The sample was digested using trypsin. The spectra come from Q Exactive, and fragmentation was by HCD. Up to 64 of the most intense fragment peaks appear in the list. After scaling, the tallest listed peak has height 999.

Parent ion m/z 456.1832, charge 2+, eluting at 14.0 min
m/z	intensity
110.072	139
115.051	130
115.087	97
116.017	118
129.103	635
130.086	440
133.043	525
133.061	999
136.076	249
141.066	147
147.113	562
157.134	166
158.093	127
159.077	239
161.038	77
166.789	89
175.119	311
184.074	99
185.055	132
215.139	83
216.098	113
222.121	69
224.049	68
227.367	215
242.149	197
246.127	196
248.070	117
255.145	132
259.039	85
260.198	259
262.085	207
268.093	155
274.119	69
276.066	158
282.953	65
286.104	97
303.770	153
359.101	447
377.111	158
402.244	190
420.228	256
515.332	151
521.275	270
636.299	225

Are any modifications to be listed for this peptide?
Yes. What should be reported: carbamidomethylation on C2 and carbamidomethylation on C5.

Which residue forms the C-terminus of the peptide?
Lysine, written K.

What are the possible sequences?
DC[+57.0215]DTC[+57.0215]IK
Posterior probability: 0.99

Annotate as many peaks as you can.
y1-H2O 129.103; y1-NH3 130.086; immonium C(cam) 133.043; y1 147.113; a2 248.070; y2 260.198; b2 276.066; int(C[+57.0215]DT-H2O) 359.101; int(C[+57.0215]DT) 377.111; y3 420.228; y4 521.275; y5 636.299

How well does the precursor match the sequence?
The theoretical value, m/z 456.1835, yields a relative error of -0.7 ppm.

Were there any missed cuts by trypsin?
Missed sites: 0.